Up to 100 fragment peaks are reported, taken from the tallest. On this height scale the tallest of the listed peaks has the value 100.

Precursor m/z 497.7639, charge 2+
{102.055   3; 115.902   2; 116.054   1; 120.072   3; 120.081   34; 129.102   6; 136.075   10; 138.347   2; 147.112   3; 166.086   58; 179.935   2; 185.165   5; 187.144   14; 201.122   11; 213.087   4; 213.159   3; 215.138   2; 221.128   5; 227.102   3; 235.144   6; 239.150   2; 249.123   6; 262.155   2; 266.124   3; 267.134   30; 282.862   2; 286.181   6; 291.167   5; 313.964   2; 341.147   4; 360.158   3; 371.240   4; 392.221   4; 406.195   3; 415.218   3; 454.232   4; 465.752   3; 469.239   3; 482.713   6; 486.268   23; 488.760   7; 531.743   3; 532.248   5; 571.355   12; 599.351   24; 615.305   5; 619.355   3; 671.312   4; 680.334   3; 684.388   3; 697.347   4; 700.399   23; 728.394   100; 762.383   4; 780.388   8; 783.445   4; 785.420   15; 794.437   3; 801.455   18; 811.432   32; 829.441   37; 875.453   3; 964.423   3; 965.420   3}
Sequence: TLRDIETF
Estimated confidence: almost certain, 99%
Mods: none
Molecular formula: C44H71N11O15
Monoisotopic mass: 993.5131 Da
Precursor error: +0.1 ppm
Protein's organism: Homo sapiens
Cleavage: one end was not made by the enzyme
Residues the ladder does not order: T1-L2
Assignments:
| m/z | ion |
|---|---|
| 102.055 | immonium E |
| 120.081 | immonium F |
| 166.086 | y1 |
| 187.144 | a2 |
| 215.138 | b2 |
| 249.123 | y2-H2O |
| 267.134 | y2 |
| 371.240 | b3 |
| 469.239 | b4-NH3 |
| 486.268 | b4 |
| 488.760 | parent-H2O 2+ |
| 571.355 | a5 |
| 599.351 | b5 |
| 700.399 | a6 |
| 728.394 | b6 |
| 762.383 | y6-H2O |
| 780.388 | y6 |
| 811.432 | b7-H2O |
| 829.441 | b7 |
| 875.453 | y7-H2O |

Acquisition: organism=Homo sapiens. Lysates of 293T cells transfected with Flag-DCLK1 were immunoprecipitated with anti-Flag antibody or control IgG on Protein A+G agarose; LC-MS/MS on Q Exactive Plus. The sample: strain: HEK293T; material: cell lysate immunoprecipitate; genotype: Flag-DCLK1 overexpression; extract: co-immunoprecipitation. The peptides come from proteins digested with trypsin. Recorded with HCD fragmentation (instrument: Q Exactive Plus).